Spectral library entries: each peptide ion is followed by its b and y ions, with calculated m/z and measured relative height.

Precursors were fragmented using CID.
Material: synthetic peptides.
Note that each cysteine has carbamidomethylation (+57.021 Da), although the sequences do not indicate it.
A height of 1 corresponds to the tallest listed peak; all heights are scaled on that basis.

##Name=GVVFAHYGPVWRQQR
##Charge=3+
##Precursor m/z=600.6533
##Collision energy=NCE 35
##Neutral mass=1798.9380
Peak m/z,norm. int.,annotation
175.119,0.004,y1
216.122,0.006,y3++
256.166,0.071,b3
294.172,0.001,y4++
303.178,0.006,y2
387.212,0.007,y5++
403.234,0.027,b4
416.211,0.012,b8++
431.236,0.006,y3
436.746,0.006,y6++
464.737,0.003,b9++
474.271,0.032,b5
485.272,0.052,y7++
513.783,0.288,y8++
514.272,0.288,b10++
587.337,0.021,y4
595.315,0.243,y9++
611.330,0.047,b6
663.844,0.818,y10++
685.362,0.006,b12++
699.363,0.421,y11++
749.391,0.007,b13++
772.897,1.000,y12++
773.417,1.000,y5
774.393,0.155,b7
813.420,0.055,b14++
822.431,0.503,y13++
831.415,0.021,b8
871.966,0.004,y14++
928.468,0.005,b9
969.538,0.001,y7
1026.559,0.003,y8
1027.536,0.002,b10
1213.615,0.001,b11

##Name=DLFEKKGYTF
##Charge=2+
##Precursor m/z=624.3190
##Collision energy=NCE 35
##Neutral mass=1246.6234
Peak m/z,norm. int.,annotation
229.118,0.097,b2
267.134,0.089,y2
372.208,0.009,y6++
376.187,0.062,b3
381.213,0.001,b6++
409.724,0.012,b7++
430.197,0.004,y3
436.729,0.042,y7++
487.219,0.013,y4
491.256,0.011,b8++
505.229,0.050,b4
510.263,1.000,y8++
541.779,0.054,b9++
566.805,0.719,y9++
615.314,0.571,y5
633.324,0.007,b5
743.409,0.342,y6
761.419,0.051,b6
818.441,0.035,b7
872.451,0.307,y7
981.504,0.134,b8
1019.520,0.224,y8
1082.552,0.019,b9
1132.604,0.001,y9

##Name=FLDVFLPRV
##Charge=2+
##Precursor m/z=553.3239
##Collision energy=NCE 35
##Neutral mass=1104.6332
Peak m/z,norm. int.,annotation
261.160,0.203,b2
274.187,0.014,y2
316.200,0.005,y5++
371.240,0.416,y3
376.187,0.271,b3
423.248,0.027,y7++
475.255,0.535,b4
479.790,0.015,y8++
484.324,0.357,y4
494.784,0.366,b8++
622.324,0.211,b5
631.393,1.000,y5
730.461,0.146,y6
735.408,0.284,b6
832.460,0.011,b7
845.488,0.629,y7
958.572,0.011,y8
988.561,0.009,b8

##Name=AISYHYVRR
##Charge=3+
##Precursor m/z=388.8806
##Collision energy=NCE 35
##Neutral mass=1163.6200
Peak m/z,norm. int.,annotation
166.114,0.005,y2++
175.119,0.139,y1
185.128,1.000,b2
215.648,0.021,y3++
272.160,0.114,b3
286.645,0.015,b5++
297.180,0.108,y4++
331.220,0.059,y2
365.709,0.500,y5++
368.177,0.439,b6++
417.711,0.045,b7++
430.288,0.025,y3
435.224,0.021,b4
447.241,0.494,y6++
495.761,0.202,b8++
547.299,0.591,y8++
572.283,0.018,b5
593.352,0.012,y4
730.411,0.003,y5
735.346,0.003,b6
980.506,0.001,y7

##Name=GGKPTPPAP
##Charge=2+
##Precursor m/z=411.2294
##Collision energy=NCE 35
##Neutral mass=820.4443
Peak m/z,norm. int.,annotation
116.071,0.013,y1
187.108,0.015,y2
243.145,0.048,b3
269.653,0.006,b6++
284.160,0.012,y3
318.179,0.049,b7++
340.198,0.025,b4
353.698,0.199,b8++
354.208,0.199,y7++
381.213,0.111,y4
441.246,0.091,b5
482.261,0.001,y5
538.298,0.014,b6
579.314,0.149,y6
635.351,0.027,b7
706.388,1.000,b8
707.409,0.386,y7